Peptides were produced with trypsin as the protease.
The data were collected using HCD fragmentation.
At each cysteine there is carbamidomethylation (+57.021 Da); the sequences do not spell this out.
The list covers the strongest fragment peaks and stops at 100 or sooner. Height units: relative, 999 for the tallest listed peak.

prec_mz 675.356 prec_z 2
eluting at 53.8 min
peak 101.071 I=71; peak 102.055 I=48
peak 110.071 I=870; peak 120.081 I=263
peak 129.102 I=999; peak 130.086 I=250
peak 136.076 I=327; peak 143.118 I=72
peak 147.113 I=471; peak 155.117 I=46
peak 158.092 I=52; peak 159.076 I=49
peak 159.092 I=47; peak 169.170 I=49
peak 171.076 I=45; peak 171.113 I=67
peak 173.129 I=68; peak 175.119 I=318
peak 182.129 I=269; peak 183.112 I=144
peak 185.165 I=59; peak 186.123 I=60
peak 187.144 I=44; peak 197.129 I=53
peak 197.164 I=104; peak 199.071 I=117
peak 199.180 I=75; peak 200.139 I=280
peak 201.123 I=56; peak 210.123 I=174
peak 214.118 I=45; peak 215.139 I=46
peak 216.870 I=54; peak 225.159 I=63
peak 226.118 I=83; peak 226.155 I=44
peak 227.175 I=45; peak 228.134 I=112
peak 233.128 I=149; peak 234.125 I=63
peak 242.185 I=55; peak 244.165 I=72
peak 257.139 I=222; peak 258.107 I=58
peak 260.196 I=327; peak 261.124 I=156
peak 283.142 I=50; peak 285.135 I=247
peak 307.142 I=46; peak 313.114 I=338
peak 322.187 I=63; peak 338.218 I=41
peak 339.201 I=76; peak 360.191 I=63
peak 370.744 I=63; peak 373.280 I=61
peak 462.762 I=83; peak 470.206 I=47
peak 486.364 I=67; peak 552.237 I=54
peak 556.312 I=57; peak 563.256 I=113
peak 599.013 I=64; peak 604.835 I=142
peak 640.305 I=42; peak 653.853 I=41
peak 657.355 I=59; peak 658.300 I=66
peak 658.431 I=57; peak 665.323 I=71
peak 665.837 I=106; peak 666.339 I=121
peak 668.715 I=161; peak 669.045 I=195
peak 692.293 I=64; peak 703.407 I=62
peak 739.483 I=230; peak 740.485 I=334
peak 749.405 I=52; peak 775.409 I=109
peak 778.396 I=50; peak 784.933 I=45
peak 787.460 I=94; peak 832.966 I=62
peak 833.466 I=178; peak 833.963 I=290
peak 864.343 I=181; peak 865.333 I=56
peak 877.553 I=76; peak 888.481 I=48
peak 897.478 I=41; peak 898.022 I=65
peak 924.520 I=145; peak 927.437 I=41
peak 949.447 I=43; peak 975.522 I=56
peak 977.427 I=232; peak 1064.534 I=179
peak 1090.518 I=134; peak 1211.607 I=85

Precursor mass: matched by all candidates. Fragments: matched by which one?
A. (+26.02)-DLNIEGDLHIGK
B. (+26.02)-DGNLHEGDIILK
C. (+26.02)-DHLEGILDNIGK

B fits best.

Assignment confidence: 85%
What each peak is: y1 147.113; y2 260.196; y3 373.280; y4 486.364; y7 787.460; y8 924.520; y8++ 462.762; y11++ 604.835; b2 199.071; b3 313.114; b5 563.256; b6 692.293; b8 864.343; b9 977.427; b10 1090.518; y1-H2O 129.102; y1-NH3 130.086; y2-H2O 242.185; a2 171.076; Imm-E 102.055; Imm-H 110.071